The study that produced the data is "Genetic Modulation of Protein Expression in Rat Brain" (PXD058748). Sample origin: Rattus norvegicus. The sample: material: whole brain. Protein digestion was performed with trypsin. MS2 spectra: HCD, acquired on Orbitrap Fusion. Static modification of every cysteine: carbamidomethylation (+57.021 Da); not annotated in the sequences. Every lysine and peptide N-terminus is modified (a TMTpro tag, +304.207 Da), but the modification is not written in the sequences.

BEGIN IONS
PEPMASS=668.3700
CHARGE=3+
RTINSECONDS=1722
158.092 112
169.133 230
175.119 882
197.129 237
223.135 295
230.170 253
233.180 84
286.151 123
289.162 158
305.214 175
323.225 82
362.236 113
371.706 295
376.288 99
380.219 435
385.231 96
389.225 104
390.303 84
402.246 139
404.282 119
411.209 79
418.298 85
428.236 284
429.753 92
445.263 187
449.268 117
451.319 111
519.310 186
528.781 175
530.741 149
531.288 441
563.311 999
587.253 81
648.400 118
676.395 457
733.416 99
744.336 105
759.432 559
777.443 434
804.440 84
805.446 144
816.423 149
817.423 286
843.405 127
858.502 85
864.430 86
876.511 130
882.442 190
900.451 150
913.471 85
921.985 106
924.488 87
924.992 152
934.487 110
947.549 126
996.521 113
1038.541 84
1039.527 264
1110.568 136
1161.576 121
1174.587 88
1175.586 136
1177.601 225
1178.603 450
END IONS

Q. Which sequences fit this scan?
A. GSNLTVAPVVNSDNRR
Probability correct: 0.99
Other candidates: none found

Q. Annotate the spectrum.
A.
158.092  y1-NH3
169.133  internal PV-CO
175.119  y1
197.129  internal PV
223.135  y3^2
305.214  tag ion
362.236  b1
428.236  y3-NH3
445.263  y3
449.268  b2
528.781  y9^2
563.311  b3
648.400  a4
676.395  b4
744.336  y6-NH3
759.432  b5-H2O
777.443  b5
843.405  y7-NH3
858.502  b6-H2O
876.511  b6
947.549  b7
1038.541  y9-H2O
1039.527  y9-NH3
1110.568  y10-NH3

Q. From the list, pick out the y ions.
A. y1, y3 and y9.

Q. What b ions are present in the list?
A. b1, b2, b3, b4, b5, b6 and b7.

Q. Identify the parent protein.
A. Rho GTPase-activating protein 21 (Arhgap21, A0A8I6GDA1), residues 558 to 573.

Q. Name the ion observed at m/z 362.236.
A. Ion b1 is the peak at m/z 362.236: the first residue (G), charge 1+.